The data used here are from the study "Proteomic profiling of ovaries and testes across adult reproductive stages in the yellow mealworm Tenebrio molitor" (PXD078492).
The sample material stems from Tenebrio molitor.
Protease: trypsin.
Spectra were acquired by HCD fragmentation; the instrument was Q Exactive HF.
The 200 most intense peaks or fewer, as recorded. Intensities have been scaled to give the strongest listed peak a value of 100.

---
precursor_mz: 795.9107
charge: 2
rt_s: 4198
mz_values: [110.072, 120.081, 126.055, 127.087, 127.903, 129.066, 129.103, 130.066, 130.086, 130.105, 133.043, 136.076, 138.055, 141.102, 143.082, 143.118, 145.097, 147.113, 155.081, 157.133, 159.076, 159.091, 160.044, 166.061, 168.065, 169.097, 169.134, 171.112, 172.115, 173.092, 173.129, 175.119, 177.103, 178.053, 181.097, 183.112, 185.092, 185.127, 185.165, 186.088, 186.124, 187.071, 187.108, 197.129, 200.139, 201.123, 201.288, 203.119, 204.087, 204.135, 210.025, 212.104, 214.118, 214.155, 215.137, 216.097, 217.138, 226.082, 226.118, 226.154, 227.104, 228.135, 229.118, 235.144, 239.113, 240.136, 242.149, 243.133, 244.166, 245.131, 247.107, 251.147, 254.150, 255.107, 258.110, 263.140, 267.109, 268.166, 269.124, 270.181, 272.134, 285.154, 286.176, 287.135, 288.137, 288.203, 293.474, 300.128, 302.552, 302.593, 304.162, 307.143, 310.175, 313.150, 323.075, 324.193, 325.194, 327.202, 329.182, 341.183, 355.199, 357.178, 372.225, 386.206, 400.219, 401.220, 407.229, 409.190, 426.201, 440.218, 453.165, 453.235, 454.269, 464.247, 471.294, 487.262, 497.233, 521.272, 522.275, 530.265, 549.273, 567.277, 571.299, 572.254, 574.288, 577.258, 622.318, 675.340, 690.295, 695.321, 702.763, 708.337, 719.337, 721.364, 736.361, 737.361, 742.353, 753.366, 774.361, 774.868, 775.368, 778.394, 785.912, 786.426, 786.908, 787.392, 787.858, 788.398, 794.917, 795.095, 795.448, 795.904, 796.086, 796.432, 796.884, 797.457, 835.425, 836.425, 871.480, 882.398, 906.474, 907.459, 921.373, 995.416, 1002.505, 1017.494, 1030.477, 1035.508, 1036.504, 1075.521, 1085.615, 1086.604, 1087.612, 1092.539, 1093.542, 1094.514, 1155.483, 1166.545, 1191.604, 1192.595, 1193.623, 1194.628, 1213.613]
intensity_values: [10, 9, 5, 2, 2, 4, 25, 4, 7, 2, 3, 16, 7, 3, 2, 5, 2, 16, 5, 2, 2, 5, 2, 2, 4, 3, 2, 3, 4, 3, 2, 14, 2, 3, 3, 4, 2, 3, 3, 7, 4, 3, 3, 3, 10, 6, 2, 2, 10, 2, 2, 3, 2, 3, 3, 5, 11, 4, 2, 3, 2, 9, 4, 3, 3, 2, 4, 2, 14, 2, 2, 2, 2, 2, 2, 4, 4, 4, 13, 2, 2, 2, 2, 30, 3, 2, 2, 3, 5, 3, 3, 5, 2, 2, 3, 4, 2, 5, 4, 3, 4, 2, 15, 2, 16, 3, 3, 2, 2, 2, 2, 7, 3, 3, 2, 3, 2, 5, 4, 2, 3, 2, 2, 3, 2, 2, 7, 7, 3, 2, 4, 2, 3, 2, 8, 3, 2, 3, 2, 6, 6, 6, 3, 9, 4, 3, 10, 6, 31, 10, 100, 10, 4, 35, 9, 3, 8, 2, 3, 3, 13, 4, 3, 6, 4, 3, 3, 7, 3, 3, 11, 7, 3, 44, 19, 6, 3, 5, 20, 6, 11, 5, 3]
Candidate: ATNLVGEAVNTC[+57.0215]TIK
ID confidence: 99%
Also possible: none
Modified residues: carbamidomethylation on C12 | Calculated mass: 1589.8083 Da | Share of listed intensity explained: 30% | Taxon: Tenebrio molitor
Annotated peaks:
mz,ion
1092.539,y10
287.135,b3
129.103,y1-18
1191.604,y11
1093.542,y10 M+1
147.113,y1
400.219,b4
372.225,a4
906.474,y8
269.124,b3-18
736.361,y6
835.425,y7
130.086,y1-17
1035.508,y9
622.318,y5
327.202,int. NLV
155.081,b2-18
521.272,y4
329.182,int. TNL
786.908,precursor-18^2
1036.504,y9 M+1
1075.521,y10-17
401.220,b4 M+1
288.137,b3 M+1
1017.494,y9-18
133.043,imm C(cam)
719.337,y6-17
737.361,y6 M+1
787.392,precursor-17^2
173.092,b2
836.425,y7 M+1
130.105,y1-18 M+1
258.110,int. GEA
386.206,int. AVNT
145.097,a2
285.154,int. AVN
270.181,int. LVG
357.178,int. VGEA